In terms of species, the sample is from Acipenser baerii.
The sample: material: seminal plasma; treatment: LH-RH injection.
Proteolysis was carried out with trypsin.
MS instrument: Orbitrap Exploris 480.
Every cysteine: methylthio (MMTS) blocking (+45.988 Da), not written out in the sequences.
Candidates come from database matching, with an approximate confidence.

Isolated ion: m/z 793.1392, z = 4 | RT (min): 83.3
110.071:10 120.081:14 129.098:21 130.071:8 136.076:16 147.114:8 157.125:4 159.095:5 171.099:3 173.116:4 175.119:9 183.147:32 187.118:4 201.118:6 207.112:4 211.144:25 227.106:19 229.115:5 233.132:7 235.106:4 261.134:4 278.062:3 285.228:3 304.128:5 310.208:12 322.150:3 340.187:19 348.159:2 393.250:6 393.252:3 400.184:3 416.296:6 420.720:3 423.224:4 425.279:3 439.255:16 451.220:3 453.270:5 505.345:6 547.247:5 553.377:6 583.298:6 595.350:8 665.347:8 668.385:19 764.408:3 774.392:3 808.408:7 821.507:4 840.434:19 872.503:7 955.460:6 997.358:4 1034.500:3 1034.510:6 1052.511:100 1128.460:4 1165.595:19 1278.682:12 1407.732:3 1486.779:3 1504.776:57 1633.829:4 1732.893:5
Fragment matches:
| m/z | ion |
|---|---|
| 175.12 | y1 |
| 416.30 | y3 |
| 668.39 | y5 |
| 840.43 | y7 |
| 420.72 | y7++ |
| 955.46 | y8 |
| 1052.51 | y9 |
| 1165.60 | y10 |
| 583.30 | y10++ |
| 1278.68 | y11 |
| 1407.73 | y12 |
| 1504.78 | y13 |
| 1633.83 | y14 |
| 1732.89 | y15 |
| 235.11 | b2 |
| 1128.46 | b10 |
| 1034.50 | y9-H2O |
| 1486.78 | y13-H2O |
| 808.41 | y14-H2O++ |
| 304.13 | b3-H2O |
| 997.36 | b9-H2O |
| 207.11 | a2 |
| 183.15 | int(PI-CO) |
| 211.14 | int(PI) |
| 278.06 | int(CQ) |
| 340.19 | int(PEI) |
| 439.26 | int(PIVE) |
| 453.27 | int(PEIL) |
| 665.35 | int(PIVEPE) |
| 110.07 | immonium H |
| 136.08 | immonium Y |
Proposed sequence: YASICQMN(+0.98)GIVPIVEPEILPDGDHDLKR, 85%
PTMs: deamidation on N8; Source protein: Fructose-bisphosphate aldolase (Q76BD9); Position in protein: 141-168